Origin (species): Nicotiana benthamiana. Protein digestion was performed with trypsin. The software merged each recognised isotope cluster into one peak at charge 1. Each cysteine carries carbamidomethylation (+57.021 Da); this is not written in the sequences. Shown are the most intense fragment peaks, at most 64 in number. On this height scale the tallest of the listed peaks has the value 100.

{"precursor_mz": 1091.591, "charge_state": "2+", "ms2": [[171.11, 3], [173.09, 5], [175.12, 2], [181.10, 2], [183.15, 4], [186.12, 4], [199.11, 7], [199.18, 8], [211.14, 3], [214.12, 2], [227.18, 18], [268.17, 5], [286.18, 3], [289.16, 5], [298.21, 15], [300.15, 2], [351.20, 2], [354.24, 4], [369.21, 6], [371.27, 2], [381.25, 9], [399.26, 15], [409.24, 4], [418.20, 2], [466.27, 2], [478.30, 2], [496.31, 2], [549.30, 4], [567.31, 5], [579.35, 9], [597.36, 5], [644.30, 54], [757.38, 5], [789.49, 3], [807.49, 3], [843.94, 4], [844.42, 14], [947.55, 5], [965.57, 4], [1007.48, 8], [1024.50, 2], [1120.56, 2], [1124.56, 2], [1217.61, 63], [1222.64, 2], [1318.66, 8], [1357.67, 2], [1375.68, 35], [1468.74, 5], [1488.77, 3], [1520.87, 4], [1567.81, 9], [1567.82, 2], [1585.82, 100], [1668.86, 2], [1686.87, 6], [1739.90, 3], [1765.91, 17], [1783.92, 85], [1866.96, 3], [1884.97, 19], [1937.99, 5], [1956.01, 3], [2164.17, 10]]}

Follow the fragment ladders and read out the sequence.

Precursor m/z 1091.591 at 2+ works out to 2181.167 Da neutral mass.

y series read C-terminus first; origin at water plus a proton (19.018):
y1 175.12: +156.10 = R
y2 289.16: +114.04 = N
y3 418.20: +129.04 = E
y5 644.30: +226.10 = perhaps E + P (order unknown)
y6 757.38: +113.08 = L/I
y7 844.42: +87.04 = S
y8 1007.48: +163.06 = Y
y9 1120.56: +113.08 = L/I
y10 1217.61: +97.05 = P
y11 1318.66: +101.05 = T
y12 1375.68: +57.02 = G
y13 1488.77: +113.09 = L/I
y14 1585.82: +97.05 = P
y15 1686.87: +101.05 = T
y16 1783.92: +97.05 = P
y17 1884.97: +101.05 = T
y18 1956.01: +71.04 = A
Beyond the last y ion, up to the whole peptide (MH+): 226.16 = tentatively L/I + L/I

The b-ion series, read from the N-terminus, with a start of 1.007 (one proton):
b2 227.18: +226.17 = tentatively L/I + L/I
b3 298.21: +71.03 = A
b4 399.26: +101.05 = T
b5 496.31: +97.05 = P
b6 597.36: +101.05 = T
b8 807.49: +210.13 = perhaps L/I + P (order unknown)
b10 965.57: +158.08 = perhaps A + S, or G + T (order unknown)

What the steps support is {226.17}ATPTPLGTPLYSL{226.10}ENR; they leave the rest open. L stands for leucine or isoleucine, which have the same mass.

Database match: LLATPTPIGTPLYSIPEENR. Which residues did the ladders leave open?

LL weighs 226.168, for the gap of 226.17.
PE weighs 226.095, for the gap of 226.10.
Its calculated mass is 2181.168 Da, and the precursor gives 2181.167.

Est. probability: 99%
Fragment ions: 171.11 = int IG, 173.09 = int AT, 175.12 = y1, 181.10 = int TP-H2O, 183.15 = int PI-CO, 199.11 = int TP, 199.18 = a2, 211.14 = int PI, 227.18 = b2, 268.17 = int PIG, 286.18 = int LAT, 289.16 = y2, 298.21 = b3, 300.15 = int TPT, 369.21 = int TPIG, 371.27 = a4, 381.25 = b4-H2O, 399.26 = b4, 409.24 = int PTPI, 418.20 = y3, 466.27 = int PTPIG, 478.30 = b5-H2O, 496.31 = b5, 567.31 = int PTPIGT, 579.35 = b6-H2O, 597.36 = b6, 644.30 = y5, 757.38 = y6, 789.49 = b8-H2O, 807.49 = b8, 843.94 = y15²⁺, 844.42 = y7, 947.55 = b10-H2O, 965.57 = b10, 1007.48 = y8, 1120.56 = y9, 1217.61 = y10, 1318.66 = y11, 1357.67 = y12-H2O, 1375.68 = y12, 1488.77 = y13, 1520.87 = b15-H2O, 1567.82 = y14-H2O, 1585.82 = y14, 1668.86 = y15-H2O, 1686.87 = y15, 1765.91 = y16-H2O, 1783.92 = y16, 1866.96 = y17-H2O, 1884.97 = y17, 1937.99 = y18-H2O, 1956.01 = y18